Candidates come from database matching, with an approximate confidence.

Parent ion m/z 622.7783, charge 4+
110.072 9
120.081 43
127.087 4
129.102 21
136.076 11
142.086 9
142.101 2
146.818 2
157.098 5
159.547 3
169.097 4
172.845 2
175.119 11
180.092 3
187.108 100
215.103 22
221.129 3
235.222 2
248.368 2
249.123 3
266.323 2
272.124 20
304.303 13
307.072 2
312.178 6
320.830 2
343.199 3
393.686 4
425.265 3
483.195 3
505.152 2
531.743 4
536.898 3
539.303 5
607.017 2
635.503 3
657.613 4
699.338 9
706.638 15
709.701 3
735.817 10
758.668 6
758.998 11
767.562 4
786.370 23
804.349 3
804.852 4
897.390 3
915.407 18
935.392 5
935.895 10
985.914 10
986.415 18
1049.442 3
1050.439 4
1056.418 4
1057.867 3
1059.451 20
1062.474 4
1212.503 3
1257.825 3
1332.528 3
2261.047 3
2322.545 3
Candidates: {"DVGVFTFDHGMGYFESC(cam)NIHR": "very high"}
Monoisotopic mass: 2487.0736 Da | Matched intensity: 81% | From protein: F-box only protein 11 (FBXO11, Q86XK2) | Location: 456-476 | Protein's organism: Homo sapiens | Residues whose order the peaks leave open: D1-V2, F7-D8, G10-Y13
Peak identities:
110.07  imm. H
120.08  imm. F
129.10  int. VG-CO
136.08  imm. Y
157.10  int. VG
175.12  y1
187.11  a2
215.10  b2
221.13  int. FT-CO
249.12  int. FT
272.12  b3
312.18  y2
393.69  y6²⁺
425.27  y3
531.74  y8²⁺
539.30  y4
657.61  y16³⁺
699.34  y5
706.64  y17³⁺
735.82  y12²⁺
758.67  y19³⁺
759.00  y19³⁺ iso1
786.37  y6
804.35  y13²⁺
804.85  y13²⁺ iso1
897.39  y7-H2O
915.41  y7
935.39  y15²⁺
935.90  y15²⁺ iso1
985.91  y16²⁺
986.42  y16²⁺ iso1
1050.44  y17-H2O²⁺
1059.45  y17²⁺
1062.47  y8

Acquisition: Taxon: Homo sapiens. Sample conditions: strain: U2OS; material: cells; method: Q Exactive HF; fraction: F4. For digestion, trypsin was used. Fragmentation type: HCD.